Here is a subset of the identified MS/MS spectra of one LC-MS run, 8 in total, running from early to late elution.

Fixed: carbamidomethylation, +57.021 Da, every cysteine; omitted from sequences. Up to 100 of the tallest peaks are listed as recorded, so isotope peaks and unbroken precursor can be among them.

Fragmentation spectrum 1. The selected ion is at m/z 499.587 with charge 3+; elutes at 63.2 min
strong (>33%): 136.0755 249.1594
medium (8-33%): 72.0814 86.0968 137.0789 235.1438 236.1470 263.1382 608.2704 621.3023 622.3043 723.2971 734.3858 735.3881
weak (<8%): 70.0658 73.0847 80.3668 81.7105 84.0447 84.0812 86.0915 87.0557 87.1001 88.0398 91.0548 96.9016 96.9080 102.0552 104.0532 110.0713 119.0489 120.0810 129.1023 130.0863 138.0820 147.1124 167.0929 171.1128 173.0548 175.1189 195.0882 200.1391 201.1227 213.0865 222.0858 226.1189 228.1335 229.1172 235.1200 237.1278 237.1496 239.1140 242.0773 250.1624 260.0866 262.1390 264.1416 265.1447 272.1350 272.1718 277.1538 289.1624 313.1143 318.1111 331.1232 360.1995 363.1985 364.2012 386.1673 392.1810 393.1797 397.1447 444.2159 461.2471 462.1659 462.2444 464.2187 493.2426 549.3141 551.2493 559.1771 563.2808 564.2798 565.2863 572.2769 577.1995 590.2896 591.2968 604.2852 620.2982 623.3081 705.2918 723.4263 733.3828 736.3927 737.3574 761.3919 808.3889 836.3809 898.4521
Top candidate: NLIHGSDAVETANR (strong)
PTMs: none; Monoisotopic mass: 1495.7379 Da; Order not shown by the fragments: N1-L2, I3-D7
Annotation: 86.0968 immonium L/I; 72.0814 immonium V; 175.1189 y1; 590.2896 y5; 461.2471 y4; 73.0847 immonium V M+1; 110.0713 immonium H; 84.0447 immonium E-H2O; 572.2769 y5-H2O; 102.0552 immonium E; 200.1391 a2; 360.1995 y3; 88.0398 immonium D; 87.1001 immonium L/I M+1; 737.3574 b7; 808.3889 b8; 444.2159 y4-NH3; 289.1624 y2; 87.0557 a1; 228.1335 b2; 272.1350 y2-NH3; 591.2968 y5 M+1
Probably co-isolated: YLDGSAMDK (2+, m/z 500.23): 147.1124 y1; 262.1390 y2; 277.1538 b2; 392.1810 b3; 393.1797 y3; 464.2187 y4; 551.2493 y5; 608.2704 y6; 723.2971 y7; 836.3809 y8

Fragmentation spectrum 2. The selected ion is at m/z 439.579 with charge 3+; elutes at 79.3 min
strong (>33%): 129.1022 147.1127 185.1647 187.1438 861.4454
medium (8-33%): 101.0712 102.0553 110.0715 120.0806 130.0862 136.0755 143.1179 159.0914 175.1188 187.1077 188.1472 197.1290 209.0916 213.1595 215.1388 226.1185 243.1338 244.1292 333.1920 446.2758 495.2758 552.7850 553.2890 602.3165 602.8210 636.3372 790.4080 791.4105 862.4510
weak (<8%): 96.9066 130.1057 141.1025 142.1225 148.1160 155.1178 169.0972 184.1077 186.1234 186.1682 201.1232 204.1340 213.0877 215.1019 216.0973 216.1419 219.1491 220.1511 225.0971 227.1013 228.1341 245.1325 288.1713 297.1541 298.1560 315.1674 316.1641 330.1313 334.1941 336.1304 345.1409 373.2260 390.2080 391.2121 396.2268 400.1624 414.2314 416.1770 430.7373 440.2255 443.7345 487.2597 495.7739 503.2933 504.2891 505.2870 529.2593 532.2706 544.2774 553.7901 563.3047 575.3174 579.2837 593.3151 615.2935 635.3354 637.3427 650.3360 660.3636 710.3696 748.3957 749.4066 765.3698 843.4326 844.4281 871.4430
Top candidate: IVDKASQELWK (very strong)
PTMs: none; Monoisotopic mass: 1315.7136 Da; Order not shown by the fragments: S6-Q7
Annotation: 129.1022 y1-H2O; 185.1647 a2; 861.4454 y7; 147.1127 y1; 159.0914 immonium W; 333.1920 y2; 130.0862 y1-NH3; 790.4080 y6; 862.4510 y7 M+1; 791.4105 y6 M+1; 495.2758 y8++; 552.7850 y9++; 213.1595 b2; 101.0712 immonium Q; 602.8210 y10++ M+1; 602.3165 y10++; 446.2758 y3; 102.0553 immonium E; 553.2890 y9++ M+1; 495.7739 y8++ M+1; 186.1682 a2 M+1; 130.1057 y1-H2O M+1; 575.3174 y4; 544.2774 y9-NH3++; 414.2314 VDKA internal; 148.1160 y1 M+1; 334.1941 y2 M+1; 316.1641 y2-NH3; 315.1674 DKA internal; 416.1770 ASQE internal; 593.3151 y10-H2O++; 345.1409 SQE internal; 553.7901 y9++ M+2; 843.4326 y7-H2O; 871.4430 b8

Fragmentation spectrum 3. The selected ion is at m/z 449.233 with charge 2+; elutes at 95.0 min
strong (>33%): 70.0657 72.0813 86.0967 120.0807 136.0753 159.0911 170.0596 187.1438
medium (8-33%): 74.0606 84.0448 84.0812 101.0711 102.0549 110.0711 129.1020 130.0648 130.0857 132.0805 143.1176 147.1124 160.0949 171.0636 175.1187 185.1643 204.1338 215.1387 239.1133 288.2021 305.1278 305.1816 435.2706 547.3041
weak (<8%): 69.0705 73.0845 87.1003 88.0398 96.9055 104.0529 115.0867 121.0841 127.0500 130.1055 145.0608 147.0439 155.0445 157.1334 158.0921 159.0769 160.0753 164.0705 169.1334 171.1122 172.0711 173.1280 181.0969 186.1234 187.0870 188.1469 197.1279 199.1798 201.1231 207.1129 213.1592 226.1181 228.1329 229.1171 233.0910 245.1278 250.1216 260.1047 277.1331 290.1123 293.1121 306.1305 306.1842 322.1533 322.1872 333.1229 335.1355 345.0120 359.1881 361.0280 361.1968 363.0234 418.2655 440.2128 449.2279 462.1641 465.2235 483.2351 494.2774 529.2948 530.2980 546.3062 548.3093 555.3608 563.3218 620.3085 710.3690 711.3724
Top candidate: WYELTGK picked at isotope +1 (strong) / GNYQLFR (very weak)
PTMs: none; Monoisotopic mass: 895.4440 Da; Order not shown by the fragments: none
Annotation for the leading candidate: 86.0967 immonium L/I; 159.0911 immonium W; 136.0753 immonium Y; 129.1020 y1-H2O; 84.0812 immonium K-NH3; 305.1816 y3; 204.1338 y2; 74.0606 immonium T; 84.0448 immonium E-H2O; 547.3041 y5; 147.1124 y1; 130.0857 y1-NH3; 160.0949 immonium W M+1; 102.0549 immonium E; 322.1533 a2; 87.1003 immonium L/I M+1; 418.2655 y4; 529.2948 y5-H2O; 186.1234 y2-H2O; 710.3690 y6; 306.1842 y3 M+1; 548.3093 y5 M+1; 130.1055 y1-H2O M+1; 711.3724 y6 M+1; 201.1231 y4-NH3++; 440.2128 precursor-NH3++; 530.2980 y5-H2O M+1

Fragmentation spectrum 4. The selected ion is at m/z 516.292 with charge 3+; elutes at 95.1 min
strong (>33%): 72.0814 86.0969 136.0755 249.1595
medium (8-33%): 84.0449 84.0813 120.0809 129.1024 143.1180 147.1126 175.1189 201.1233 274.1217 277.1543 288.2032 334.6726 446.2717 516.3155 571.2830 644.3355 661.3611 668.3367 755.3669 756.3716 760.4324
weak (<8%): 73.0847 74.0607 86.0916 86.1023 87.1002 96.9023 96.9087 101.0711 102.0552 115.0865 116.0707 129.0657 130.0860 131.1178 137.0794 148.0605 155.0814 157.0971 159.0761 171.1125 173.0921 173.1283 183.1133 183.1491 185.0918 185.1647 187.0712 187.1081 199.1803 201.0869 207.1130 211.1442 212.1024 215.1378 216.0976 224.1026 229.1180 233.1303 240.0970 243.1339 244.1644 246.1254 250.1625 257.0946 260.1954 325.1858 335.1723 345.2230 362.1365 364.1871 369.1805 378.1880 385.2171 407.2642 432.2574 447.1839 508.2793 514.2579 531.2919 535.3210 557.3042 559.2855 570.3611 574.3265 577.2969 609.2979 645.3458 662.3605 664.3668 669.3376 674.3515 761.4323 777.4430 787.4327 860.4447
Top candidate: VKAYDPIVSQTGLR (very strong)
PTMs: none; Monoisotopic mass: 1545.8515 Da; Order not shown by the fragments: V1-D5
Annotation: 86.0969 immonium L/I; 136.0755 immonium Y; 72.0814 immonium V; 661.3611 y6; 644.3355 y6-NH3; 84.0813 immonium K-NH3; 175.1189 y1; 84.0449 immonium Q-NH3; 760.4324 y7; 288.2032 y2; 446.2717 y4; 385.2171 b7-H2O++; 101.0711 immonium Q; 87.1002 immonium L/I M+1; 577.2969 b5; 662.3605 y6 M+1; 761.4323 y7 M+1; 345.2230 y3; 74.0607 immonium T; 674.3515 b6; 787.4327 b7; 73.0847 immonium V M+1; 559.2855 b5-H2O; 574.3265 y5; 557.3042 y5-NH3; 137.0794 immonium Y M+1; 211.1442 b2-NH3; 447.1839 AYDP internal

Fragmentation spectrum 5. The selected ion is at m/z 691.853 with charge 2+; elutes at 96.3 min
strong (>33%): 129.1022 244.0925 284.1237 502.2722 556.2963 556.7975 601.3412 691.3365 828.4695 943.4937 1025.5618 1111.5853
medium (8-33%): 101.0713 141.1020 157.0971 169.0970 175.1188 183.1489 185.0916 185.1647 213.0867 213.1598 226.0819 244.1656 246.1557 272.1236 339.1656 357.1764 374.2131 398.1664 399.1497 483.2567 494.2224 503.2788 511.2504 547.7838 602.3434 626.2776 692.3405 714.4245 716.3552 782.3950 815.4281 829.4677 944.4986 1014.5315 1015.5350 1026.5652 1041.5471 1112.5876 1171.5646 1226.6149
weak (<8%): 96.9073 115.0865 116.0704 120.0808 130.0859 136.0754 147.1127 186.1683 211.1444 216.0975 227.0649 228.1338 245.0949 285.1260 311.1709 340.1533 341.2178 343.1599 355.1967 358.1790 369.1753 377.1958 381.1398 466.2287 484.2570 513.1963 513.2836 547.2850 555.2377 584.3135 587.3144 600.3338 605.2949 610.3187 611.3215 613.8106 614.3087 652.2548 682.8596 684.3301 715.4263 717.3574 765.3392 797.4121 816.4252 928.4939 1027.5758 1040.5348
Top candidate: GVDPADNIVQQAR (very strong)
PTMs: none; Monoisotopic mass: 1381.6950 Da; Order not shown by the fragments: G1-V2
Annotation: 601.3412 y5; 556.2963 y10++; 129.1022 a2; 502.2722 y4; 943.4937 y8; 828.4695 y7; 284.1237 DPA internal; 1111.5853 y10; 556.7975 y10++ M+1; 157.0971 b2; 714.4245 y6; 175.1188 y1; 374.2131 y3; 602.3434 y5 M+1; 1014.5315 y9; 185.1647 IV-CO internal; 141.1020 PA-CO internal; 1112.5876 y10 M+1; 944.4986 y8 M+1; 272.1236 b3; 511.2504 PADNI internal; 169.0970 PA internal; 246.1557 y2; 829.4677 y7 M+1; 398.1664 PADN internal; 101.0713 immonium Q; 185.0916 DP-CO internal; 1015.5350 y9 M+1; 213.1598 IV internal; 399.1497 DPAD internal; 213.0867 DP internal; 547.7838 y10-NH3++; 503.2788 y4 M+1; 1226.6149 y11; 765.3392 b8-NH3; 584.3135 y5-NH3; 610.3187 PADNIV internal; 547.2850 y10-H2O++; 715.4263 y6 M+1; 228.1338 NI internal; 652.2548 b7-NH3; 605.2949 y11-NH3++; 285.1260 DPA internal M+1; 369.1753 b4; 613.8106 y11++; 343.1599 DNI internal; 186.1683 IV-CO internal M+1; 341.2178 IVQ internal; 555.2377 b6; 614.3087 y11++ M+1
Probably co-isolated: QDIPIVESQQPK (2+, m/z 691.37): 147.1127 y1; 244.0925 b2; 244.1656 y2; 357.1764 b3; 587.3144 y5; 716.3552 y6; 815.4281 y7; 1025.5618 y9

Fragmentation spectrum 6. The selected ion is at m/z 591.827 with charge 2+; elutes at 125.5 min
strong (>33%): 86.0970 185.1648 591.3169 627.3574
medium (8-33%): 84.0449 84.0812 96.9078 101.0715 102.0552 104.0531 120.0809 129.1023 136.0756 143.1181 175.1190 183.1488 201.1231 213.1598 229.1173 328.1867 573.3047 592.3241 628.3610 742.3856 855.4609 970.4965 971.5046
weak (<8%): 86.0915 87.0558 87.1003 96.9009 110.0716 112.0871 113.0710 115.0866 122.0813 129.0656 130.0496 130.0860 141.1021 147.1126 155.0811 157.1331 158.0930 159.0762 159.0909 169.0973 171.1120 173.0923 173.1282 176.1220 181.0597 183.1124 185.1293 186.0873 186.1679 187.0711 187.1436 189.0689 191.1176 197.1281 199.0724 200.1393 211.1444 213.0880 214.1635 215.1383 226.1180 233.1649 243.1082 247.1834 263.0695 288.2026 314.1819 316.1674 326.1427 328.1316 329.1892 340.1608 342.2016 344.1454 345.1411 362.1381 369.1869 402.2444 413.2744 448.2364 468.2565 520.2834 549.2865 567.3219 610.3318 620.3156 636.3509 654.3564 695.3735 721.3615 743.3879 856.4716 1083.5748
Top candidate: VLDLDPQNLR (very strong)
PTMs: none; Monoisotopic mass: 1181.6404 Da; Order not shown by the fragments: P6-Q7
Annotation: 627.3574 y5; 86.0970 immonium L/I; 185.1648 a2; 628.3610 y5 M+1; 213.1598 b2; 328.1867 b3; 970.4965 y8; 175.1190 y1; 201.1231 LD-CO internal; 971.5046 y8 M+1; 742.3856 y6; 84.0449 immonium Q-NH3; 229.1173 LD internal; 855.4609 y7; 101.0715 immonium Q; 186.1679 a2 M+1; 329.1892 b3 M+1; 288.2026 y2; 314.1819 y5++; 344.1454 DLD internal; 158.0930 y1-NH3; 856.4716 y7 M+1; 112.0871 immonium R-NH3; 226.1180 PQ internal; 87.1003 immonium L/I M+1; 402.2444 y3; 176.1220 y1 M+1; 87.0558 immonium N; 213.0880 DP internal; 342.2016 LDL internal; 214.1635 b2 M+1; 743.3879 y6 M+1; 243.1082 QN internal; 340.1608 PQN internal; 1083.5748 y9; 610.3318 y5-NH3

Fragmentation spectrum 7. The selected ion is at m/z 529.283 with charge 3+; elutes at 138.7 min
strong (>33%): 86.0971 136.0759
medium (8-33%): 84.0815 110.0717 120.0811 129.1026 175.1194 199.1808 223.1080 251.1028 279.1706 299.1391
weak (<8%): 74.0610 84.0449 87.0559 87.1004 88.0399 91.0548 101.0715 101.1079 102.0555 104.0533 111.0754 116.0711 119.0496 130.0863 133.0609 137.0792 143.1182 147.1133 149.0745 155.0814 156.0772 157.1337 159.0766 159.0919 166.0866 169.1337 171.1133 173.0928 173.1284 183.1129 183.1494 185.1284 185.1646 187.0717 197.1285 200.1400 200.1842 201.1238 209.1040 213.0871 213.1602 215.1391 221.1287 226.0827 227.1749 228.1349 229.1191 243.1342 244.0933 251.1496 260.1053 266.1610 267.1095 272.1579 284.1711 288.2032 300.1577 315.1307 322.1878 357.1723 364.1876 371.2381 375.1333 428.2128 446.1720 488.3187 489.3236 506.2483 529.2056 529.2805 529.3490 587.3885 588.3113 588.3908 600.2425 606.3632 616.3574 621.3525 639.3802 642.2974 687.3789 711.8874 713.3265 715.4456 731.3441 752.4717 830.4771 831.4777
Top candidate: YYGELAHLLLEHK (strong)
PTMs: none; Monoisotopic mass: 1584.8300 Da; Order not shown by the fragments: Y2-H7, L9-E11
Annotation: 86.0971 immonium L/I; 136.0759 immonium Y; 110.0717 immonium H; 299.1391 a2; 129.1026 y1-H2O; 84.0815 immonium K-NH3; 84.0449 immonium E-H2O; 147.1133 y1; 87.1004 immonium L/I M+1; 137.0792 immonium Y M+1; 284.1711 y2; 300.1577 GEL internal; 102.0555 immonium E; 130.0863 y1-NH3; 266.1610 y2-H2O; 187.0717 GE internal; 74.0610 y1++; 157.1337 LA-CO internal; 639.3802 y5; 215.1391 EL-CO internal; 752.4717 y6; 251.1496 HL internal; 101.1079 immonium K; 243.1342 EL internal; 621.3525 y11-H2O++; 322.1878 LAH internal; 267.1095 EH internal; 209.1040 AH internal; 159.0766 GE-CO internal; 111.0754 immonium H M+1; 711.8874 y12++; 185.1284 LA internal; 529.2805 precursor+++
Probably co-isolated: LLDQVSILR (2+, m/z 528.82): 175.1194 y1; 227.1749 b2; 288.2032 y2; 488.3187 y4; 587.3885 y5; 715.4456 y6; 830.4771 y7

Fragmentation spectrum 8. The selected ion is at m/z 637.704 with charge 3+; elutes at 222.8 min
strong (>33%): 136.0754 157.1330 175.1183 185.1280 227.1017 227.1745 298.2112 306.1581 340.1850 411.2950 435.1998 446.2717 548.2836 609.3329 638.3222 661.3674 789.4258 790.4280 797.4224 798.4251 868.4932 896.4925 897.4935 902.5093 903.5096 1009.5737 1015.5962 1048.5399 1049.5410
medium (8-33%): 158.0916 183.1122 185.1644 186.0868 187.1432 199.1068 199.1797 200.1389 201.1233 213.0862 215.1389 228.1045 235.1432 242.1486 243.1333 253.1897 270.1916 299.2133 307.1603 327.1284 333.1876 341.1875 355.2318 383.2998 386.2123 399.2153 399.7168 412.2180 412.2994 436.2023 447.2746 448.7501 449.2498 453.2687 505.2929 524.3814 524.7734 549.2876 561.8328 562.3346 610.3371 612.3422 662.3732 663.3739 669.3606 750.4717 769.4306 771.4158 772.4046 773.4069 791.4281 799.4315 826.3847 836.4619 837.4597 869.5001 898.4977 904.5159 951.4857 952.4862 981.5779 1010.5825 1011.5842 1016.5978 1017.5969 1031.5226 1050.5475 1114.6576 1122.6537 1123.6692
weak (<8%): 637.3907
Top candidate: RLPGSTGQVLLQLLEMR (strong)
PTMs: none; Monoisotopic mass: 1910.0772 Da; Order not shown by the fragments: R1-L2, P3-T6
Annotation: 797.4224 b8; 902.5093 y7; 789.4258 y6; 896.4925 b9; 661.3674 y5; 548.2836 y4; 306.1581 y2; 175.1183 y1; 897.4935 b9 M+1; 790.4280 y6 M+1; 435.1998 y3; 1015.5962 y8; 903.5096 y7 M+1; 798.4251 b8 M+1; 1009.5737 b10; 227.1745 LL internal; 868.4932 a9; 448.7501 b9++; 1016.5978 y8 M+1; 199.1797 LL-CO internal; 1010.5825 b10 M+1; 662.3732 y5 M+1; 242.1486 LQ internal; 505.2929 b10++; 270.1916 b2; 772.4046 y6-NH3; 549.2876 y4 M+1; 449.2498 b9++ M+1; 612.3422 b6; 904.5159 y7 M+2; 791.4281 y6 M+2; 399.2153 b8++; 869.5001 a9 M+1; 436.2023 y3 M+1; 355.2318 LLQ internal; 898.4977 b9 M+2; 158.0916 y1-NH3; 769.4306 a8; 799.4315 b8 M+2; 771.4158 y6-H2O; 1114.6576 y9; 561.8328 b11++; 1122.6537 b11; 215.1389 LE-CO internal; 307.1603 y2 M+1; 669.3606 b7; 981.5779 a10; 243.1333 LE internal; 773.4069 y6-NH3 M+1; 562.3346 b11++ M+1; 386.2123 y6-H2O++; 1017.5969 y8 M+2; 186.0868 GQ internal; 663.3739 y5 M+2; 1011.5842 b10 M+2; 399.7168 b8++ M+1

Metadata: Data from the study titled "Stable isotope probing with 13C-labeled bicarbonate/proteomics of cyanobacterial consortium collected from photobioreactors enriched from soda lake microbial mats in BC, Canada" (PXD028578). Experimental condition: organism: cyanobacterial consortium (Candidatus Phormidium alkaliphilum with heterotrophic bacteria); material: cell pellet; treatment: 13C-bicarbonate (2% 13C); setting: stirred photobioreactor, 16:8 h light:dark. The proteins had been digested by trypsin. The instrument was Q Exactive, and the fragmentation method was HCD.